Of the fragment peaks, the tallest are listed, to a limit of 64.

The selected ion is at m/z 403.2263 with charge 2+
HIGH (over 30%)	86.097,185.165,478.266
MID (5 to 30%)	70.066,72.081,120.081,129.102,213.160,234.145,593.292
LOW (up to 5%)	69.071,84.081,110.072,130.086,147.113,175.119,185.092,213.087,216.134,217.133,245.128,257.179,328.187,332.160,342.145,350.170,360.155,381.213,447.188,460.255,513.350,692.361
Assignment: IVDPFSK
Certainty: 99%
Alternatives: n/a
PTMs: none; Elemental formula: C38H60N8O11; Theoretical neutral mass: 804.4382 Da; Precursor error: -0.1 ppm; Bond coverage: 6 of 6; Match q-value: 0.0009
Ion assignments:
70.066: immonium P
72.081: immonium V
84.081: immonium K-17
86.097: immonium L/I
120.081: immonium F
129.102: y1-18
130.086: y1-17
147.113: y1
185.092: internal-DP-28
185.165: a2
213.087: internal-DP
213.160: b2
216.134: y2-18
217.133: internal-PF-28
234.145: y2
245.128: internal-PF
328.187: b3
332.160: internal-PFS
360.155: internal-DPF
381.213: y3
447.188: internal-DPFS
460.255: y4-18
478.266: y4
593.292: y5
692.361: y6

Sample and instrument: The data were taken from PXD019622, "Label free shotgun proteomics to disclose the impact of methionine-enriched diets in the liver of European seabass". The sample was sourced from Dicentrarchus labrax. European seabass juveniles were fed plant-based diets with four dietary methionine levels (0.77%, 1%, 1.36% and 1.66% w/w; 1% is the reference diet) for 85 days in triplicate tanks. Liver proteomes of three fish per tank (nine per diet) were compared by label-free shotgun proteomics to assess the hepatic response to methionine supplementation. Sample details: material: liver; time: 85 days of feeding. Digestion of the proteins employed trypsin. Instrument = Q Exactive.